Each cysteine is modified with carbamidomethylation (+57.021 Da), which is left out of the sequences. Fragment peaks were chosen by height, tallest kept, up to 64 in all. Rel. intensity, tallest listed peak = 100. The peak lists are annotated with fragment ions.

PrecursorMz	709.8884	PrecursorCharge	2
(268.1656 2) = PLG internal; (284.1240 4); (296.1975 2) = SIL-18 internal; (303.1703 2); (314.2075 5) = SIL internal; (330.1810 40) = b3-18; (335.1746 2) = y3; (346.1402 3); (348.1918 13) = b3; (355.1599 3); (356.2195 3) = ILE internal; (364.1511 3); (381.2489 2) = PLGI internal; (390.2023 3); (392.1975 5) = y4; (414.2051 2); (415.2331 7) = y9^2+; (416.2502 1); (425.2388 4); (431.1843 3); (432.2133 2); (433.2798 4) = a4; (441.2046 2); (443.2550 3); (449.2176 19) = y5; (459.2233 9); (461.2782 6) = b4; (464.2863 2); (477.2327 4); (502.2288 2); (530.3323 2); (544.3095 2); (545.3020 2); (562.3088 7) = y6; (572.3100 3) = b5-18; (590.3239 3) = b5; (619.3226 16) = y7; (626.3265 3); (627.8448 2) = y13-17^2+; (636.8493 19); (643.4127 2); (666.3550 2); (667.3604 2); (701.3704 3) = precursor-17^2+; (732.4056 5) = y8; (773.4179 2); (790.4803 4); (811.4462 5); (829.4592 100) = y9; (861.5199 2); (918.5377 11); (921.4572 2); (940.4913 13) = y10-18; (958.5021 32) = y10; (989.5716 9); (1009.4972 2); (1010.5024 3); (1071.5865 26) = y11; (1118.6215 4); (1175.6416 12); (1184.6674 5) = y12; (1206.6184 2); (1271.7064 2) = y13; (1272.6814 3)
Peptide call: FSILEPLGIGGMGK (99%)
Modifications: none | Error: -1.2 ppm | Matched intensity: 69% | Protein: non-specific serine/threonine protein kinase (HNV28_33055, A0A7Y4IPK6) | Species: Myxococcus xanthus | Measured neutral mass: 1417.762 Da | Order taken from the database: M12-K14

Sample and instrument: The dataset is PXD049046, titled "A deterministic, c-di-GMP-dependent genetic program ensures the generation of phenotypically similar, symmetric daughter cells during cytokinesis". Organism: Myxococcus xanthus. Recorded for this sample: material: cells; treatment: biotin 100 µM and cephalexin 35 µg/ml; time: 4 h; medium: 1% CTT liquid medium; extract: streptavidin enrichment of biotinylated proteins, on-bead tryptic digest. The peptides result from digestion with trypsin. Acquisition: HCD on Orbitrap Exploris 480.